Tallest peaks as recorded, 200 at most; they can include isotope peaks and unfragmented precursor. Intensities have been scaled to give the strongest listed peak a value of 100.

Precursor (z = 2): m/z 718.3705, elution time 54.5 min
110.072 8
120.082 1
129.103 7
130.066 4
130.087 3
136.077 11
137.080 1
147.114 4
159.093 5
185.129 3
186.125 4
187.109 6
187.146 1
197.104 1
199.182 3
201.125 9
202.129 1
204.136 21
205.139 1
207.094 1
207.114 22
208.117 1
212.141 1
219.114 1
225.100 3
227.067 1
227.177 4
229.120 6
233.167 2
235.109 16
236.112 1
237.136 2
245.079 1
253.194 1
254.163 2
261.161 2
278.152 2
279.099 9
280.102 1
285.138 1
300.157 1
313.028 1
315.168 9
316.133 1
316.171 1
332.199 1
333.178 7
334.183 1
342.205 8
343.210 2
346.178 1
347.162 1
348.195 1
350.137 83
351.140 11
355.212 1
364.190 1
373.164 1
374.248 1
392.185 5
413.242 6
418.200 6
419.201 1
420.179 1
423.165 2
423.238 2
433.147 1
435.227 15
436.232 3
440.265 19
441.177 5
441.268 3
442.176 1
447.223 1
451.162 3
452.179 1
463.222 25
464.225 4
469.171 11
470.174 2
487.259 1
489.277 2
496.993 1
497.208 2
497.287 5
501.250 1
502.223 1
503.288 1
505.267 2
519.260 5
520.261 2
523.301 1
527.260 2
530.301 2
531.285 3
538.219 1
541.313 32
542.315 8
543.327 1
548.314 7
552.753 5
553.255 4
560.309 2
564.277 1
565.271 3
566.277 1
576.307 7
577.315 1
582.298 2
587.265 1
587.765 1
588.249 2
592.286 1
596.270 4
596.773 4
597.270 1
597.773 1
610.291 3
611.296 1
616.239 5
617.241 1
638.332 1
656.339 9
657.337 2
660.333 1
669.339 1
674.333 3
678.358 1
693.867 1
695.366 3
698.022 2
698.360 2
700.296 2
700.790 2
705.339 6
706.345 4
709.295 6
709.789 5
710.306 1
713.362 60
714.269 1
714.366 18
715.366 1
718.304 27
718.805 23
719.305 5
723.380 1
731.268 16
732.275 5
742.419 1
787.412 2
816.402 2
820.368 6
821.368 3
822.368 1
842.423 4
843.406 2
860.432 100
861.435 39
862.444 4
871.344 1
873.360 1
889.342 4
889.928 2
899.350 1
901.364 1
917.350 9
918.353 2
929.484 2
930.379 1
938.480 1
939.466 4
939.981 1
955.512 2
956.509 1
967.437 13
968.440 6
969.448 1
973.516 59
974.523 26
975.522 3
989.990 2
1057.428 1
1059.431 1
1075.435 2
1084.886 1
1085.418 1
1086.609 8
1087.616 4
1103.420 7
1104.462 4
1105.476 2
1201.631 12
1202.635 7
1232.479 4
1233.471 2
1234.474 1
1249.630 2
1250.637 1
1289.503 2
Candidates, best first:
1. AYDILFGDTPRPA 99%
Modifications: none; Calculated monoisotopic mass: 1434.7143 Da; Error: +8.4 ppm; Explained intensity: 64%; Protein: SH3 domain-containing YSC84-like protein 1 (SH3YL1, Q96HL8); Order not shown by the fragments: A1-Y2, P10-R11, P12-A13
Interpreted peaks: 120.082 -> imm. F; 136.077 -> imm. Y; 137.080 -> imm. Y isotope; 187.109 -> y2; 199.182 -> internal-IL-28; 201.125 -> internal-DI-28; 202.129 -> internal-DI-28 isotope; 207.114 -> a2; 208.117 -> a2 isotope; 227.177 -> internal-IL; 229.120 -> internal-DI; 233.167 -> internal-LF-28; 235.109 -> b2; 236.112 -> b2 isotope; 254.163 -> internal-PR; 261.161 -> internal-LF; 279.099 -> internal-YD; 280.102 -> internal-YD isotope; 342.205 -> internal-DIL; 343.210 -> internal-DIL isotope; 350.137 -> b3; 351.140 -> b3 isotope; 355.212 -> internal-TPR; 374.248 -> internal-ILF; 392.185 -> internal-YDI; 423.238 -> y4-17; 435.227 -> a4; 436.232 -> a4 isotope; 440.265 -> y4; 441.268 -> y4 isotope; 463.222 -> b4; 464.225 -> b4 isotope; 487.259 -> y9^2; 489.277 -> internal-DILF; 505.267 -> internal-YDIL; 523.301 -> y5-18; 541.313 -> y5; 542.315 -> y5 isotope; 548.314 -> a5; 576.307 -> b5; 577.315 -> b5 isotope; 638.332 -> y6-18; 656.339 -> y6; 657.337 -> y6 isotope; 674.333 -> y12-17^2; 713.362 -> y7; 714.366 -> y7 isotope; 715.366 -> y7 2nd isotope; 723.380 -> b6; 842.423 -> y8-18; 843.406 -> y8-17; 860.432 -> y8; 861.435 -> y8 isotope; 862.444 -> y8 2nd isotope; 955.512 -> y9-18; 956.509 -> y9-18 isotope; 973.516 -> y9; 974.523 -> y9 isotope; 975.522 -> y9 2nd isotope; 1086.609 -> y10; 1087.616 -> y10 isotope; 1201.631 -> y11; 1202.635 -> y11 isotope; 1249.630 -> b11; 1250.637 -> b11 isotope

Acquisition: The sample was taken from Homo sapiens. Fragmentation = HCD.